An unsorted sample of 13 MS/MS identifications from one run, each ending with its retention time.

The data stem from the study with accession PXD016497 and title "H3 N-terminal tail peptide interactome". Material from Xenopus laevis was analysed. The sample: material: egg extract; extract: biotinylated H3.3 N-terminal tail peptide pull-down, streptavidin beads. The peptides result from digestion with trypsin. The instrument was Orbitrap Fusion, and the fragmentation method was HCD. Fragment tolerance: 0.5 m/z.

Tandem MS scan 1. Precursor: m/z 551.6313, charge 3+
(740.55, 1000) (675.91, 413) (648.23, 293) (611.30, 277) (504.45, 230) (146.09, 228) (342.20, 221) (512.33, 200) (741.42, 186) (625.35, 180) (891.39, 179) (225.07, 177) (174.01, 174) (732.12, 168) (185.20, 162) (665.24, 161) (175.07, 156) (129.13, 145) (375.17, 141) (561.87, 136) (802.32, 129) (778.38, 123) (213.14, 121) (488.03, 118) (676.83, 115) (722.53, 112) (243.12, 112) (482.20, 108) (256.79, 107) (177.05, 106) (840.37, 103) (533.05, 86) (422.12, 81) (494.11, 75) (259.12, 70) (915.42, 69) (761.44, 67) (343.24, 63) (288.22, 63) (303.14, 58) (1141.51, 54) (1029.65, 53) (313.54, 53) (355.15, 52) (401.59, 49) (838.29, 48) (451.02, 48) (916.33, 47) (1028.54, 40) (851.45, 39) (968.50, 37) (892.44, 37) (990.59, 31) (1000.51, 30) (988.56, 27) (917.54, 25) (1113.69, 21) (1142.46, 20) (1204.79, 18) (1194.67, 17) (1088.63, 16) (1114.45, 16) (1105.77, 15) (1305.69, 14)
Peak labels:
  175.07 y1 +R
  288.22 y2 +L
  375.17 y3 +S
  512.33 y4 +H
  256.79 y4^2
  625.35 y5 +I
  851.45 y7 +IL
  504.45 y8^2 +R
  561.87 y9^2 +D
  611.30 y10^2 +V
  675.91 y11^2 +E
  451.02 y11^3
  740.55 y12^2 +E
  174.01 b1 +[Acetyl]-M
  303.14 b2 +E
  802.32 b6
  401.59 b6^2
  915.42 b7 +I
  1028.54 b8 +L
  1141.51 b9 +I
  990.59 y8-17
  146.09 a1
  916.33 b7 isotope
  1142.46 b9 isotope
Suggested sequence: [Acetyl]-MEEVDRILIHSLR
How sure: 0.99
Elution time: 85.7 minutes

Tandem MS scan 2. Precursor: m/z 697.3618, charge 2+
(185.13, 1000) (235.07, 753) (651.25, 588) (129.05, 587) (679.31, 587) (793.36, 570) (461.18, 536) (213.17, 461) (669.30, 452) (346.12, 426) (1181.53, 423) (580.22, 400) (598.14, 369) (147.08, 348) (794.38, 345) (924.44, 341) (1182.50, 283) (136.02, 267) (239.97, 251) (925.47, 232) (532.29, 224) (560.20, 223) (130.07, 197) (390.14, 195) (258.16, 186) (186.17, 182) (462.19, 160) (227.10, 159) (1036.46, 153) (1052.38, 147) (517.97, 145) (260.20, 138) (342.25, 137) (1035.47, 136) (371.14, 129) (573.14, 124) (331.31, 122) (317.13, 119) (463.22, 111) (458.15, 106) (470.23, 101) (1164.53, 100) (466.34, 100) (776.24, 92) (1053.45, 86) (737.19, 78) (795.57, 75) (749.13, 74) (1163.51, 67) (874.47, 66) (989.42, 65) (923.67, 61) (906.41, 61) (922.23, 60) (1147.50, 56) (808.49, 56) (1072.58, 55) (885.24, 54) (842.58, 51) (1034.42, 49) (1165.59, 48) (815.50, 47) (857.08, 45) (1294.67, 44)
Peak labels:
  147.08 y1 +K
  260.20 y2 +I
  461.18 y4 +SN
  793.36 y7 +GQF
  924.44 y8 +M
  1052.38 y9 +Q
  1181.53 y10 +E
  1294.67 y11 +I
  213.17 b2 +VI
  342.25 b3 +E
  470.23 b4 +Q
  129.05 y1-18
  906.41 y8-18
  1034.42 y9-18
  1035.47 y9-17
  517.97 y9-18^2
  1163.51 y10-18
  1164.53 y10-17
  185.13 a2
  462.19 y4 isotope
  794.38 y7 isotope
  925.47 y8 isotope
  1053.45 y9 isotope
  1165.59 y10-17 isotope
  1182.50 y10 isotope
Suggested sequence: VIEQMGQFSNIK
How sure: 0.99
Elution time: 44.6 minutes

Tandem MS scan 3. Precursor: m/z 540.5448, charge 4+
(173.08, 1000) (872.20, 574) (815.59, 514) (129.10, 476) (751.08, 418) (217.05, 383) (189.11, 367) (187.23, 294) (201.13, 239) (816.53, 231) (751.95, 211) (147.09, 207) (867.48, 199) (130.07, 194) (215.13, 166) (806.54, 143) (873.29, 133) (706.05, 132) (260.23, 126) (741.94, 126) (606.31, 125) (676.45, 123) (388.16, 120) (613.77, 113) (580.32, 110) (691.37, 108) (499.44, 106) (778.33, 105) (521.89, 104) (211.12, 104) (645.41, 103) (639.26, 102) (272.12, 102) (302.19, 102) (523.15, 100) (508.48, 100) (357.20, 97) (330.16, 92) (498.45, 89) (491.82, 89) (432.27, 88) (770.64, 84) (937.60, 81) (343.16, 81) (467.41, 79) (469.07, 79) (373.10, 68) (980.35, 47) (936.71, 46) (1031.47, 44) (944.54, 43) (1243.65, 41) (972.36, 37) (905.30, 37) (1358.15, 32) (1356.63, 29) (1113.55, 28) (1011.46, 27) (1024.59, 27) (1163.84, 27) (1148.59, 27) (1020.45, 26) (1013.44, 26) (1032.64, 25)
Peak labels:
  147.09 y1 +K
  260.23 y2 +I
  388.16 y3 +K
  691.37 y6 +SSE
  1031.47 y9 +PQD
  751.08 y13^2
  815.59 y14^2 +E
  872.20 y15^2 +L
  936.71 y16^2 +E
  980.35 y17^2 +S
  201.13 b2 +SL
  330.16 b6^2
  508.48 b9^2 +SLR
  613.77 b11^2 +LP
  778.33 b14^2 +QDS
  129.10 y1-18
  1013.44 y9-18
  741.94 y13-18^2
  173.08 a2
  806.54 y7 or y14-18^2
  1032.64 y9 isotope
Suggested sequence: SLSELESLRLPQDSSEKIK
How sure: 0.99
Elution time: 49.4 minutes

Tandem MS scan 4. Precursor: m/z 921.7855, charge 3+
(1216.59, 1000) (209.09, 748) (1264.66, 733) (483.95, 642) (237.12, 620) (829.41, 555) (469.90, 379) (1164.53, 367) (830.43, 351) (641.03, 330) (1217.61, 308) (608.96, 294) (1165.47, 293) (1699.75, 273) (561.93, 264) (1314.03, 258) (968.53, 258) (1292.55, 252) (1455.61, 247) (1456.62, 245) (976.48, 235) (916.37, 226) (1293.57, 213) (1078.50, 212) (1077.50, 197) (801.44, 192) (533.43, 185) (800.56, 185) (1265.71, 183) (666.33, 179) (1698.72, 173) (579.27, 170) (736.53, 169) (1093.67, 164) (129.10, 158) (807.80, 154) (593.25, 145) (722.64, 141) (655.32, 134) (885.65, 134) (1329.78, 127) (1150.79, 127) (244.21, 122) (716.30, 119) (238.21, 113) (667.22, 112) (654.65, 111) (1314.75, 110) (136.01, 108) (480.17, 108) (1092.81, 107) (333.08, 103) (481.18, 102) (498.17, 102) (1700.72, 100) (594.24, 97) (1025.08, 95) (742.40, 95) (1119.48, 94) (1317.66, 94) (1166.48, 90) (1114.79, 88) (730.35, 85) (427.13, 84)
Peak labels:
  666.33 y6
  976.48 y8 +FY
  1077.50 y9 +T
  1164.53 y10 +S
  1292.55 y11 +Q
  1455.61 y12 +Y
  1698.72 y14 +GW
  1092.81 y18^2
  1150.79 y19^2 +D
  1314.03 y22^2 +VNI
  237.12 b2 +HV
  579.27 b5 +NID
  716.30 b6 +H
  483.95 b8^2 +LH
  533.43 b9^2 +V
  561.93 b10^2 +G
  655.32 b11^2 +W
  736.53 b12^2 +Y
  800.56 b13^2 +Q
  1078.50 b18^2
  333.08 b3-18
  1119.48 b19-18^2
  209.09 a2
  801.44 a7
  829.41 y7 or b7
  136.01 imm. Y
  1165.47 y10 isotope
  1293.57 y11 isotope
  1456.62 y12 isotope
Suggested sequence: HVNIDHLHVGWYQSTFYGTFVSR
How sure: 0.99
Elution time: 65.5 minutes

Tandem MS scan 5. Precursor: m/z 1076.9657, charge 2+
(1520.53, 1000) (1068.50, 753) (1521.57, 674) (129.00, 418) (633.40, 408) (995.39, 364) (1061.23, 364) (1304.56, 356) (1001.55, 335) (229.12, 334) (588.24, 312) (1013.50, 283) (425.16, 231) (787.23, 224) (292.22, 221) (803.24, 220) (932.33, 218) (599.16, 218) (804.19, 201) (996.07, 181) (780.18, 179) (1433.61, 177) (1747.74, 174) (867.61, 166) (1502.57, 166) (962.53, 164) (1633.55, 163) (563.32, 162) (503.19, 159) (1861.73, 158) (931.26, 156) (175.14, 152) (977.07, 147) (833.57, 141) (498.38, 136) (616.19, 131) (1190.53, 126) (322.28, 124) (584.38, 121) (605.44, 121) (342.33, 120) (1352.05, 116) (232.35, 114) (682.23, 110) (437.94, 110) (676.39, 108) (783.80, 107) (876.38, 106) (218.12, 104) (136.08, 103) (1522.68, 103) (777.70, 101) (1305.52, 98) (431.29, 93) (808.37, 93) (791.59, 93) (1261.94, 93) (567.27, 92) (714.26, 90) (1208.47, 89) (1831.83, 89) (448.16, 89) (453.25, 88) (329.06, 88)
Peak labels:
  175.14 y1 +R
  322.28 y2 +F
  425.16 y3 +C
  588.24 y4 +Y
  803.24 y6 +SQ
  932.33 y7 +E
  1061.23 y8 +E
  1190.53 y9 +E
  1304.56 y10 +N
  1433.61 y11 +E
  1520.53 y12 +S
  1633.55 y13 +I
  1747.74 y14 +N
  1861.73 y15 +N
  995.39 y16^2 +K
  292.22 b2 +YK
  633.40 b5 +NNI
  1831.83 b15
  1502.57 y12-18
  503.19 b4-17
  616.19 b5-17
  605.44 a5
  1305.52 y10 isotope
  1521.57 y12 isotope
Suggested sequence: YKNNISENEEESQYCFR
How sure: 0.99
Elution time: 29.3 minutes

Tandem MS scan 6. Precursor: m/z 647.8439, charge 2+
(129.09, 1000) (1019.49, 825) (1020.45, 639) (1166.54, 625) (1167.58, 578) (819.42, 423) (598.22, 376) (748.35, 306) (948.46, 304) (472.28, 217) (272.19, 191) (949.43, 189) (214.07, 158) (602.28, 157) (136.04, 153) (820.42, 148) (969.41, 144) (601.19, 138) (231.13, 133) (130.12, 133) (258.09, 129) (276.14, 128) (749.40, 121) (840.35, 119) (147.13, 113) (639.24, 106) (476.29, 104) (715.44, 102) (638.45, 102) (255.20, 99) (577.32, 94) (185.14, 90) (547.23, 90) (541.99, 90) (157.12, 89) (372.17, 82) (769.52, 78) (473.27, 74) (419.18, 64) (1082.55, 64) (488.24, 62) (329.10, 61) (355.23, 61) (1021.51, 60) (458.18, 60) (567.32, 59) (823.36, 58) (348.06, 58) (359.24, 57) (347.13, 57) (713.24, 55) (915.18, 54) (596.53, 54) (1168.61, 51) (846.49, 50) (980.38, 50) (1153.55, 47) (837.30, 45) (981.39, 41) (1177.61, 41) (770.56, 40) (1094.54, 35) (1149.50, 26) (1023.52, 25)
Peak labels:
  272.19 y2 +PR
  472.28 y4 +SI
  601.19 y5 +E
  748.35 y6 +F
  819.42 y7 +A
  948.46 y8 +E
  1019.49 y9 +A
  1166.54 y10 +F
  276.14 b2 +KF
  347.13 b3 +A
  476.29 b4 +E
  547.23 b5 +A
  823.36 b7 +FE
  1023.52 b9 +SI
  157.12 y1-18
  255.20 y2-17
  1149.50 y10-17
  258.09 b2-18
  329.10 b3-18
  458.18 b4-18
  473.27 y4 isotope
  749.40 y6 isotope
  820.42 y7 isotope
  949.43 y8 isotope
  1020.45 y9 isotope
  1167.58 y10 isotope
Suggested sequence: KFAEAFESIPR
How sure: 0.99
Elution time: 37.3 minutes

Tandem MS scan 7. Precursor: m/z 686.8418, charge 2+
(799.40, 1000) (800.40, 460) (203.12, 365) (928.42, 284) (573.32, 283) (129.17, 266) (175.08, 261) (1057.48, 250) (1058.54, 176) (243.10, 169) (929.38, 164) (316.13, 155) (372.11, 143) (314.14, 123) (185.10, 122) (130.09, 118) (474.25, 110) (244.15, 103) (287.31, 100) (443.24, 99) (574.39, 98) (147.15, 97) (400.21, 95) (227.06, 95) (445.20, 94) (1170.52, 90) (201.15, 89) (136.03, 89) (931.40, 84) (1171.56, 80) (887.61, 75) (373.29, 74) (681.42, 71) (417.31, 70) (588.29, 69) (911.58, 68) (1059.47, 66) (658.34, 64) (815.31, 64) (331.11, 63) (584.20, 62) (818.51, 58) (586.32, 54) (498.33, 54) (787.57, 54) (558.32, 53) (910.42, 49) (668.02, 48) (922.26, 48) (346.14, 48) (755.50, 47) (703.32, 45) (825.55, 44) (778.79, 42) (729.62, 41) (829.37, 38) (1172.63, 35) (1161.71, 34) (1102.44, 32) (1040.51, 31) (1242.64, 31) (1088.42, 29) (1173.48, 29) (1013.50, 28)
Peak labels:
  573.32 y5
  799.40 y7 +PE
  400.21 y7^2
  928.42 y8 +E
  1057.48 y9 +E
  1170.52 y10 +L
  203.12 b2 +MA
  316.13 b3 +L
  445.20 b4 +E
  346.14 y3-17
  910.42 y8-18
  1040.51 y9-17
  185.10 b2-18
  417.31 a4
  175.08 y1 or a2
  574.39 y5 isotope
  929.38 y8 isotope
  1058.54 y9 isotope
  1171.56 y10 isotope
Suggested sequence: MALEEPEPLTSR
How sure: 0.99
Elution time: 46.0 minutes

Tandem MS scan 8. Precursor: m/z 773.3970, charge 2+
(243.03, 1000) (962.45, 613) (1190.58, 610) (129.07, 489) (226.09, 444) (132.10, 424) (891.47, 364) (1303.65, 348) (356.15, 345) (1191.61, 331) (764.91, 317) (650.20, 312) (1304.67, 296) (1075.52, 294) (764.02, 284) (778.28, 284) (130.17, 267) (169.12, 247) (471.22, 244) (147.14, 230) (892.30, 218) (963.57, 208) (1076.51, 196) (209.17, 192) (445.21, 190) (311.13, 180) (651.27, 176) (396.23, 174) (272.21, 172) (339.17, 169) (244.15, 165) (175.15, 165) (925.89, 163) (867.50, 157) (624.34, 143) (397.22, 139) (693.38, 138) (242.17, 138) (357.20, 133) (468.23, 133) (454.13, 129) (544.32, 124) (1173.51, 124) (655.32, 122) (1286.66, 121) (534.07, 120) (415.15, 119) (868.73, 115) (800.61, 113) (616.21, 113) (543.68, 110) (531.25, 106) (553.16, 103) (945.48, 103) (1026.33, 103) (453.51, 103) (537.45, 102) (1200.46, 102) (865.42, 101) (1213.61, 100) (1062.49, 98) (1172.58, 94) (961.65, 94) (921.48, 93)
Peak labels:
  147.14 y1 +K
  650.20 y6
  778.28 y7 +Q
  891.47 y8 +L
  962.45 y9 +A
  1075.52 y10 +I
  1190.58 y11 +D
  1303.65 y12 +I
  243.03 b2 +NQ
  356.15 b3 +I
  471.22 b4 +D
  655.32 b6 +IA
  129.07 y1-18
  531.25 y5-18
  1172.58 y11-18
  1173.51 y11-17
  1286.66 y12-17
  226.09 b2-17
  339.17 b3-17
  454.13 b4-17
  651.27 y6 isotope
  892.30 y8 isotope
  963.57 y9 isotope
  1076.51 y10 isotope
  1191.61 y11 isotope
  1304.67 y12 isotope
Suggested sequence: NQIDIALQTNSNSK
How sure: 0.99
Elution time: 35.7 minutes

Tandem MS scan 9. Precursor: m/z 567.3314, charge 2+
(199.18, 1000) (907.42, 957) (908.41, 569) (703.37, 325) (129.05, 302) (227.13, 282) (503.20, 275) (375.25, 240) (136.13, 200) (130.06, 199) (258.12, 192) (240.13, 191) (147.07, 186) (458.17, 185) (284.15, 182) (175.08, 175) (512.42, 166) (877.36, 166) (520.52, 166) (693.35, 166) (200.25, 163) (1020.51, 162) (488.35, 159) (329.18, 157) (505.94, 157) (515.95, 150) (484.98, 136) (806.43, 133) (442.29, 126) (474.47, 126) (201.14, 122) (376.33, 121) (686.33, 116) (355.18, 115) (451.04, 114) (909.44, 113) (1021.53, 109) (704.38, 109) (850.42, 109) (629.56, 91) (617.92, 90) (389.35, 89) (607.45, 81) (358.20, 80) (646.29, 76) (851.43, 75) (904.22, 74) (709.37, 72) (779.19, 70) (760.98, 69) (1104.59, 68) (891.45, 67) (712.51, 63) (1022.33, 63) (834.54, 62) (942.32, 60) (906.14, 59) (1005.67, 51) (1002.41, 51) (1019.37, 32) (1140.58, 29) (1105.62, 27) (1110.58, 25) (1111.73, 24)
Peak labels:
  147.07 y1 +K
  375.25 y3 +LD
  488.35 y4 +L
  703.37 y7 +GSA
  850.42 y8 +F
  907.42 y9 +G
  1020.51 y10 +L
  227.13 b2 +LL
  284.15 b3 +G
  129.05 y1-18
  358.20 y3-17
  686.33 y7-17
  1002.41 y10-18
  199.18 a2
  704.38 y7 isotope
  851.43 y8 isotope
  908.41 y9 isotope
  1021.53 y10 isotope
Suggested sequence: LLGFGSALLDK
How sure: 0.99
Elution time: 74.0 minutes

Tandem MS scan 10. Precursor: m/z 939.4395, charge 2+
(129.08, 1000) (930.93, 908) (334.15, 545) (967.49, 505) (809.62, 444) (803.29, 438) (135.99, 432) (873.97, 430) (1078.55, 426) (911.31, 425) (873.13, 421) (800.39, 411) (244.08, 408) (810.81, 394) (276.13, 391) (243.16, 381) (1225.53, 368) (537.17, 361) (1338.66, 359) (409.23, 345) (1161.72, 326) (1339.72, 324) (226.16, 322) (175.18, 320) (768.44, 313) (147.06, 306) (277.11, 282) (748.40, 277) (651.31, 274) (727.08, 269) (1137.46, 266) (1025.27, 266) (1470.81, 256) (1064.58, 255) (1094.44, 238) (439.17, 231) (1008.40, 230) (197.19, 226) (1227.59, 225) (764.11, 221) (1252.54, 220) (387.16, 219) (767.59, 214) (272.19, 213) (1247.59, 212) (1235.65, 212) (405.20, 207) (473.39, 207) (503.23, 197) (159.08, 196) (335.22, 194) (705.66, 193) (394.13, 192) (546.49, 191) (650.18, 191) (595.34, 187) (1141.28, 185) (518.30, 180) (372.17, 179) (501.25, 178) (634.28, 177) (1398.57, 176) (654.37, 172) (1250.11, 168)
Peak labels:
  409.23 y3 +FEN
  537.17 y4 +K
  651.31 y5 +N
  911.31 y7 +PY
  1025.27 y8 +N
  334.15 b3 +YGL
  967.49 b8
  1064.58 b9 +P
  1227.59 b10 +Y
  634.28 y5-17
  1008.40 y8-17
  1252.54 y10-17
Suggested sequence: YGLFKEDNPYNKFEN
How sure: 0.99
Elution time: 48.2 minutes

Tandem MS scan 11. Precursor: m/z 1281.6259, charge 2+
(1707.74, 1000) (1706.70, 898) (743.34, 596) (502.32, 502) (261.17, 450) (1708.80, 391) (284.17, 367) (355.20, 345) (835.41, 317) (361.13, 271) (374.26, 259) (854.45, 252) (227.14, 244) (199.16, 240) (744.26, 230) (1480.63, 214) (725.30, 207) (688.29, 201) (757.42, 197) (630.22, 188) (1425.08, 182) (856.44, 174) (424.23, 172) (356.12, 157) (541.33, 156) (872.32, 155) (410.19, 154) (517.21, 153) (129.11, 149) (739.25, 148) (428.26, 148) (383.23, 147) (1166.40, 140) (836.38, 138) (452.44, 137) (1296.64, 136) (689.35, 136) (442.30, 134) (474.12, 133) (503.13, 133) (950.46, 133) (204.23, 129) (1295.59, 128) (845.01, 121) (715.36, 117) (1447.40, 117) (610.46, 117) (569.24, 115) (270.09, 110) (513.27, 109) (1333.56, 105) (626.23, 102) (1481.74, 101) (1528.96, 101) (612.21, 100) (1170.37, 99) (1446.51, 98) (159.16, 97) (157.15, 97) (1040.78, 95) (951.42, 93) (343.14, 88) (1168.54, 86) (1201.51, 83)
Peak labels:
  204.23 y2 +GK
  261.17 y3 +G
  374.26 y4 +I
  502.32 y6 +GA
  688.29 y7 +W
  835.41 y8 +F
  950.46 y9 +D
  1166.40 y11 +TD
  1295.59 y12 +E
  1480.63 y14 +GQ
  1706.70 y16 +PE
  1168.54 y23^2
  227.14 b2 +IL
  284.17 b3 +G
  383.23 b4 +V
  541.33 b6 +SA
  743.34 b8 +SD
  856.44 b9 +I
  129.11 y1-18
  428.26 y5-17
  845.01 y16-18^2
  610.46 b7-18
  725.30 b8-18
  199.16 a2
  355.20 a4
  442.30 a5
  513.27 a6
  715.36 a8
  159.16 imm. W
  503.13 y6 isotope
  744.26 b8 isotope
  836.38 y8 isotope
  951.42 y9 isotope
  1481.74 y14 isotope
  1707.74 y16 isotope
Suggested sequence: ILGVSASDIPEGQETDDFWGAIGGK
How sure: 0.99
Elution time: 99.3 minutes

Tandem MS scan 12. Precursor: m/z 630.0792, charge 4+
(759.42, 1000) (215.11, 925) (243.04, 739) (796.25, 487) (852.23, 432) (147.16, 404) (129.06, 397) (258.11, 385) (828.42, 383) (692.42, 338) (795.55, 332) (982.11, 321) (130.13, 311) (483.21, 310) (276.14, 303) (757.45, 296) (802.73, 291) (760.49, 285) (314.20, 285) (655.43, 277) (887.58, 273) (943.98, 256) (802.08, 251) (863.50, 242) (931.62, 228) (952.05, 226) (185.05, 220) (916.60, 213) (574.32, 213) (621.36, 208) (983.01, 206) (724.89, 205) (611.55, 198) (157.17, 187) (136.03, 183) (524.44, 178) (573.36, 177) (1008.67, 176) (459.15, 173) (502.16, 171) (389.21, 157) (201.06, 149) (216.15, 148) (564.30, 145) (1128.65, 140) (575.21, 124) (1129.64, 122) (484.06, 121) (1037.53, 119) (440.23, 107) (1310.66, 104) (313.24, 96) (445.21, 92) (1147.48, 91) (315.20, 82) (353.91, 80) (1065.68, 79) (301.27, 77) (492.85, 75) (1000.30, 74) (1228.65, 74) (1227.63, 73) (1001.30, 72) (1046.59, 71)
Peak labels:
  147.16 y1 +K
  276.14 y2 +E
  389.21 y3 +I
  502.16 y4 +L
  573.36 y5 +A
  757.45 y7 +AL
  828.42 y8 +A
  483.21 y9^2 +H
  1128.65 y10 +Y
  1227.63 y11 +V
  931.62 y16^2
  621.36 y16^3
  982.11 y17^2 +T
  759.42 y20^3 +ALQ
  802.08 y21^3 +E
  243.04 b2 +IE
  314.20 b3 +A
  916.60 b16^2
  611.55 b16^3
  1008.67 b18^2 +LA
  129.06 y1-18
  1000.30 b18-17^2
  215.11 a2
  136.03 imm. Y
  1129.64 y10 isotope
Suggested sequence: IEALQTHDNHMVYHAALALIEK
How sure: 0.99
Elution time: 57.3 minutes

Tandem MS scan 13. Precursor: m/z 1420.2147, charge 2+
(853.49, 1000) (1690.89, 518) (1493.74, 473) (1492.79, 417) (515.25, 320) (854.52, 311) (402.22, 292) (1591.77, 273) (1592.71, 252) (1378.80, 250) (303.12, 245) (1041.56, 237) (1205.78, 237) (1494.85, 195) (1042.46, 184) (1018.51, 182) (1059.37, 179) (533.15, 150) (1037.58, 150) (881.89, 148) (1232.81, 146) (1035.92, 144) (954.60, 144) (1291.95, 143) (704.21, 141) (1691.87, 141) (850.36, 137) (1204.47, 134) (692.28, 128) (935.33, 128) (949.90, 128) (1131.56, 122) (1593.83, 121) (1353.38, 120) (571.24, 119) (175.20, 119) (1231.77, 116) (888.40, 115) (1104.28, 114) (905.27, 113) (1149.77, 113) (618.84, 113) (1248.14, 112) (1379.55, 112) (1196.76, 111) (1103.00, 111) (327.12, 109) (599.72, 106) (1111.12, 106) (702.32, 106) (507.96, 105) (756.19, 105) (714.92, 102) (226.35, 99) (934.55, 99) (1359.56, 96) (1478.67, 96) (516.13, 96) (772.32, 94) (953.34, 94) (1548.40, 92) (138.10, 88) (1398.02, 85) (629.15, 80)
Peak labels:
  175.20 y1 +R
  303.12 y2 +Q
  402.22 y3 +V
  515.25 y4 +I
  853.49 y7 +PQI
  954.60 y8 +T
  1041.56 y9 +S
  1378.80 y12 +SSY
  1492.79 y13 +N
  1591.77 y14 +V
  1690.89 y15 +V
  935.33 b9
  629.15 b6-17
  1018.51 b10-18
  1131.56 b11-18
  516.13 y4 isotope
  854.52 y7 isotope
  1042.46 y9 isotope
  1493.74 y13 isotope
  1592.71 y14 isotope
  1691.87 y15 isotope
Suggested sequence: LTGMNESSDTIVVNSSYSTPQIIVQR
How sure: 0.99
Elution time: 76.4 minutes